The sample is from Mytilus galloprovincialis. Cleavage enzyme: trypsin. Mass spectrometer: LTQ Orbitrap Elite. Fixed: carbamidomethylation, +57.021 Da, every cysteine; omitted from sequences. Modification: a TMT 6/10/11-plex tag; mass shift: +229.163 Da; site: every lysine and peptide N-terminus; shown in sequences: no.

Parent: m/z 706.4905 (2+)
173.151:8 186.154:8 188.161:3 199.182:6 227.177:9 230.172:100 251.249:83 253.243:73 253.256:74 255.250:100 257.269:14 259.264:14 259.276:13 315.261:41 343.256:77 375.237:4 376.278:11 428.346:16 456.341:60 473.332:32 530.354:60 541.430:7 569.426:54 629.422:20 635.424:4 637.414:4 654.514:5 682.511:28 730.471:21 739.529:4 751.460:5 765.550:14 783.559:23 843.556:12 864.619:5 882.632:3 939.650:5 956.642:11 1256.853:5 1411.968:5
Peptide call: LILLTVGPK, 0.99
Calculated monoisotopic mass: 1410.9580 Da
Backbone bonds with an ion: 8 of 8
Taxon: Mytilus galloprovincialis
Measured neutral mass: 1410.966 Da
Peak assignments:
199.182: internal IL-CO
227.177: internal IL
230.172: cleaved tag
315.261: a1
343.256: b1
376.278: y1
428.346: a2
456.341: b2
473.332: y2
530.354: y3
541.430: a3
569.426: b3
629.422: y4
654.514: a4
682.511: b4
730.471: y5
765.550: b5-H2O
783.559: b5
843.556: y6
864.619: b6-H2O
882.632: b6
939.650: b7
956.642: y7
1411.968: p